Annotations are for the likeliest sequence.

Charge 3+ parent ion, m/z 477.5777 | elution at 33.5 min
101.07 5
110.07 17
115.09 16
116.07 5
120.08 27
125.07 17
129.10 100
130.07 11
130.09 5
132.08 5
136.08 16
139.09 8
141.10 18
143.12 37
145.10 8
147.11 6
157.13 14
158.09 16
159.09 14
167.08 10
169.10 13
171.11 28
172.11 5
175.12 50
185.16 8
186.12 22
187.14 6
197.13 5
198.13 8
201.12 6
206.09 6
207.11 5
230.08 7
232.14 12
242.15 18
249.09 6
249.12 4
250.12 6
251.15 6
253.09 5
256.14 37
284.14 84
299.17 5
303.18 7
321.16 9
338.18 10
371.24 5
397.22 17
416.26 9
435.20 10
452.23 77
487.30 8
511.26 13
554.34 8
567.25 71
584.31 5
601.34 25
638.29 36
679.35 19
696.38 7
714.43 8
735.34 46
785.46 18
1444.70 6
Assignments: [(175.12, "y1"), (338.18, "y2"), (452.23, "y3"), (567.25, "y4"), (638.29, "y5"), (735.34, "y6"), (186.12, "b2"), (696.38, "b6"), (397.22, "b7^2+"), (158.09, "y1-NH3"), (321.16, "y2-NH3"), (435.20, "y3-NH3"), (169.10, "b2-NH3"), (679.35, "b6-NH3"), (511.26, "int(PWIN)"), (136.08, "imm(Y)"), (159.09, "imm(W)")]
Peptide call: GKPWINPADNYR (98%)
Modified residues: none | Calculated mass: 1429.7102 Da | Precursor mass error: +0.7 ppm | Cleavages seen: 7 of 11 | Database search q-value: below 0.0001 | Protein: Alpha,alpha-phosphotrehalase (treC, A0A0B6ACR6) | Neutral mass: 1429.711 Da | Residues the ladder does not order: G1-K2, P3-N6
Further peaks fit a co-eluting peptide: AVAINAIAGR, charge 2, m/z 478.29; its peaks: b2 171.11, y2 232.14, b3 242.15, y3 303.18, y4 416.26, y5 487.30, y6 601.34, y8 785.46

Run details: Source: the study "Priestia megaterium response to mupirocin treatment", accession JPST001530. Source species: Priestia megaterium NBRC 15308 = ATCC 14581. Conditions of this sample: strain: NBRC 15308 (ATCC 14581). The proteins had been digested by trypsin. MS/MS acquired on Q Exactive.